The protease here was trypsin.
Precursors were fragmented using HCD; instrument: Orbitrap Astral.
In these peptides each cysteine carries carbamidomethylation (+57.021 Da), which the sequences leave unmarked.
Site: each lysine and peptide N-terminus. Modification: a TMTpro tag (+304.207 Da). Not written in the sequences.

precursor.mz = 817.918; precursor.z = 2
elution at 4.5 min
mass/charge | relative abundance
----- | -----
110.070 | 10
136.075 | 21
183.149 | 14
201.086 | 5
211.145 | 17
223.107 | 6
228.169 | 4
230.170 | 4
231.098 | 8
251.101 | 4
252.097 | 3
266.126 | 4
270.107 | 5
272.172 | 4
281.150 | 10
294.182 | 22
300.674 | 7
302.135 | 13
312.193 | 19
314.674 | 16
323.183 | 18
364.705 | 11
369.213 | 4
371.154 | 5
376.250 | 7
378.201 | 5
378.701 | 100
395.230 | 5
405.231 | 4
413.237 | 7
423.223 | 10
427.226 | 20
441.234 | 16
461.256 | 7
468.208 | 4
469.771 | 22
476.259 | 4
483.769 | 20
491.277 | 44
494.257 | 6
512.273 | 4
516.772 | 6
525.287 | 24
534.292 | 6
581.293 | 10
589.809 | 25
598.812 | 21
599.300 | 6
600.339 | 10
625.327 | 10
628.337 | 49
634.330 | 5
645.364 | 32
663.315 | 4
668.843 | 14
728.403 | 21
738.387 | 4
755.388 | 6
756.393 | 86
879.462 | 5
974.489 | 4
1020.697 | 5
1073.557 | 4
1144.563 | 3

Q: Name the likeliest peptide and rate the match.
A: ADHQPLTEASYV [0.99]

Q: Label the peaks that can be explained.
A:
m/z 281.150: y2
m/z 1144.563: y10
m/z 376.250: b1
m/z 491.277: b2
m/z 628.337: b3
m/z 756.393: b4
m/z 483.769: b6++
m/z 534.292: b7++
m/z 598.812: b8++
m/z 634.330: b9++
m/z 738.387: b4-H2O
m/z 525.287: b7-H2O++
m/z 589.809: b8-H2O++
m/z 625.327: b9-H2O++
m/z 668.843: b10-H2O++
m/z 600.339: a3
m/z 728.403: a4
m/z 183.149: internal PL-CO
m/z 201.086: internal EA
m/z 211.145: internal PL
m/z 223.107: internal SY-CO
m/z 231.098: internal TE
m/z 251.101: internal SY
m/z 266.126: internal HQ
m/z 294.182: internal PLT-H2O
m/z 302.135: internal TEA
m/z 312.193: internal PLT
m/z 441.234: internal PLTE
m/z 476.259: internal HQPL
m/z 512.273: internal PLTEA
m/z 599.300: internal PLTEAS
m/z 110.070: H immonium
m/z 136.075: Y immonium

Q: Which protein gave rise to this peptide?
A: Small ribosomal subunit protein uS2B (RPSA2, A0A8I5KQE6), residues 129 to 140 (not unique: other genes encoding it, 1).

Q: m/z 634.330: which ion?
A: The ion at m/z 634.330 is b9++, corresponding to the first 9 residues (ADHQPLTEA), charge 2+.